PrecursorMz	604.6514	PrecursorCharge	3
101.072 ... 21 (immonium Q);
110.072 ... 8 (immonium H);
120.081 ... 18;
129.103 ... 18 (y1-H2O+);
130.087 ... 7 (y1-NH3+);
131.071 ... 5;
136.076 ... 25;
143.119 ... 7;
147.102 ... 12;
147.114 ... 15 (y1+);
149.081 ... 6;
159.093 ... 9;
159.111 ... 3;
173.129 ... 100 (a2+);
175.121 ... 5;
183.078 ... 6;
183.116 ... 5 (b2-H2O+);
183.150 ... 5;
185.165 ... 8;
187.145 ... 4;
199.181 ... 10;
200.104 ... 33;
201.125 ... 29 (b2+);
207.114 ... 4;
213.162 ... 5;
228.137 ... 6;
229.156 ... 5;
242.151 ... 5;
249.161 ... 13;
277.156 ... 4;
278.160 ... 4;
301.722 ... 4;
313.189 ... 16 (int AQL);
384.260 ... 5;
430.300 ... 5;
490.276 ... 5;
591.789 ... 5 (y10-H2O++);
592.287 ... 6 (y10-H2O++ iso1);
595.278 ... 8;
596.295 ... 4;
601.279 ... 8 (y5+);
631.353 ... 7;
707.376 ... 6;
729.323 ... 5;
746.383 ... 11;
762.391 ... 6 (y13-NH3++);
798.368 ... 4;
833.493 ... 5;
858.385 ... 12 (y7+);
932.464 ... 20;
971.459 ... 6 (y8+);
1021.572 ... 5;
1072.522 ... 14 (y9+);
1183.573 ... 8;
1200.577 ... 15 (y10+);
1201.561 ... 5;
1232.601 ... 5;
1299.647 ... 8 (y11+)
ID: TVAQLVQTLEQHDAMK
Certainty: almost certain, 99%
Modified residues: none | Matched intensity: 49% | Bond coverage: 8 of 15 | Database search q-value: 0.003 | Taxon: Saccharomyces cerevisiae | Precursor neutral mass: 1810.932 Da

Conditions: Sample from Saccharomyces cerevisiae. Sample conditions: material: mitochondria; genotype: wild type; method: Orbitrap Exploris 480, DDA positive mode. The protease used was trypsin. The data were collected using HCD fragmentation.